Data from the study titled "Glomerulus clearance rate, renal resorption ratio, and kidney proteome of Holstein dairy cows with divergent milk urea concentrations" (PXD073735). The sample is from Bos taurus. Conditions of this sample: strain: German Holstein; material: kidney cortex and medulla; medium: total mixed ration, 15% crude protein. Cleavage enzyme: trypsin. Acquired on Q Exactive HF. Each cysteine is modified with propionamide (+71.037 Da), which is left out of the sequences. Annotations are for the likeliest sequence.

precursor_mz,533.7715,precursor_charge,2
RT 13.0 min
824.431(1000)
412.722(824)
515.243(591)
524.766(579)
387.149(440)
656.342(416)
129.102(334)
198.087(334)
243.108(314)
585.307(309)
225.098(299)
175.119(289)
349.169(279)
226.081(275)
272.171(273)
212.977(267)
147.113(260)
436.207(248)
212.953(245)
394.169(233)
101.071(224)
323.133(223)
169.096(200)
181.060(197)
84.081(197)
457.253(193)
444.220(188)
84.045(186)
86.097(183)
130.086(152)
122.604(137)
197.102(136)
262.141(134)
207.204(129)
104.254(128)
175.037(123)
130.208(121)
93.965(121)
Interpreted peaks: y1 175.119; y2 272.171; y4 457.253; y5 585.307; y6 656.342; y8 824.431; y8++ 412.722; b2 243.108; b2-H2O 225.098; b2-NH3 226.081; b3-NH3 323.133; b4-NH3 394.169; a1 101.071; precursor-H2O++ 524.766; internal-PA 169.096; imm. Q-NH3 84.045
Leading candidate: QNPAAQNAPR
Conf.: 0.99
Alternative assignments: nothing close
Mods: none; Monoisotopic mass: 1065.5316 Da; Mass error: -2.9 ppm; Matched intensity: 54%; Backbone bonds with an ion: 6 of 9; Precursor neutral mass: 1065.528 Da; Residues whose order the peaks leave open: Q1-N2, P3-A4, N7-A8